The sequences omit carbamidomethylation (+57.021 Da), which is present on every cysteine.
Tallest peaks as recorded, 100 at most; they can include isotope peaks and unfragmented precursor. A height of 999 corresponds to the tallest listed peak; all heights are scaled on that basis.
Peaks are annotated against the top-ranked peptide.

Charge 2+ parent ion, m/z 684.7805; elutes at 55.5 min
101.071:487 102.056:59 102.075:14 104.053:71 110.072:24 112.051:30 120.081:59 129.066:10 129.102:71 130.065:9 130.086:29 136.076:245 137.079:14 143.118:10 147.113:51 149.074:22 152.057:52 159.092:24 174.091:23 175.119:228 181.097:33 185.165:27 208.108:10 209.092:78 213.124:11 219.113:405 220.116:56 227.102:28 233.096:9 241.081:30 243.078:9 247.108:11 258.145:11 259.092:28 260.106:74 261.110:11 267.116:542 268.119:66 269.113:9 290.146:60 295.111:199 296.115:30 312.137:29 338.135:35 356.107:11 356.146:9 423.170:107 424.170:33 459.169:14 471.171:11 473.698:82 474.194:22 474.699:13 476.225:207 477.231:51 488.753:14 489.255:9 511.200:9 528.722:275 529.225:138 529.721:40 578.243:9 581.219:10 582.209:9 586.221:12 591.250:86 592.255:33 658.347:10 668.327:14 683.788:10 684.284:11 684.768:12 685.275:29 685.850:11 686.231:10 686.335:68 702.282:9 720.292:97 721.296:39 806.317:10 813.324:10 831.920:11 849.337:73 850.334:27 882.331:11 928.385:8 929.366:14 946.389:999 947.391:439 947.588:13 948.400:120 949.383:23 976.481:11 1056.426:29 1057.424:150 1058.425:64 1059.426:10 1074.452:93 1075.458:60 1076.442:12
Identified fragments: 175.119 y1 +R; 290.146 y2 +D; 476.225 y3 +W; 591.250 y4 +D; 720.292 y5 +E; 849.337 y6 +E; 946.389 y7 +P; 473.698 y7(2+); 1074.452 y8 +Q; 295.111 b2 +YM; 423.170 b3 +Q; 702.282 y5-18; 928.385 y7-18; 929.366 y7-17; 1057.424 y8-17; 528.722 y8-18(2+); 267.116 a2; 209.092 PE-18 internal; 227.102 PE internal; 241.081 EE-18 internal; 259.092 EE internal; 260.106 MQ internal; 338.135 PEE-18 internal; 356.146 PEE internal; 471.171 PEED internal; 101.071 imm. Q; 102.056 imm. E; 104.053 imm. M; 136.076 imm. Y; 159.092 imm. W; 102.075 imm. Q isotope; 137.079 imm. Y isotope; 261.110 MQ internal isotope; 268.119 a2 isotope; 296.115 b2 isotope; 424.170 b3 isotope; 477.231 y3 isotope; 529.225 y8-18(2+) isotope; 529.721 y8-18(2+) 2nd isotope; 592.255 y4 isotope; 721.296 y5 isotope; 850.334 y6 isotope; 947.391 y7 isotope; 948.400 y7 2nd isotope; 1058.425 y8-17 isotope; 1059.426 y8-17 2nd isotope; 1075.458 y8 isotope
Suggested sequence: YMQPEEDWDR
P(correct): 0.99
Calculated mass: 1367.5452 Da | Precursor error: +0.9 ppm | Source protein: Alpha-actinin-1 (ACTN1, P12814) | Protein positions: 12-21 | Order not fixed by the main ion series: Y1-M2

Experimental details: The sample derives from Homo sapiens. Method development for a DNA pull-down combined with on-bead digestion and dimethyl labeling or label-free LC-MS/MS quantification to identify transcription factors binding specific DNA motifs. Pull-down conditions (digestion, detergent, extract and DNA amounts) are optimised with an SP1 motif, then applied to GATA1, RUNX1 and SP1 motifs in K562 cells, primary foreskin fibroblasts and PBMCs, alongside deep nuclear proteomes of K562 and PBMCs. Sample details: material: peripheral blood mononuclear cell nuclear extract; treatment: none (nuclear proteome); extract: nuclear extract, FASP digest; method: label-free, SAX fractionation; fraction: SAX pH 3. Fragmentation mode: HCD.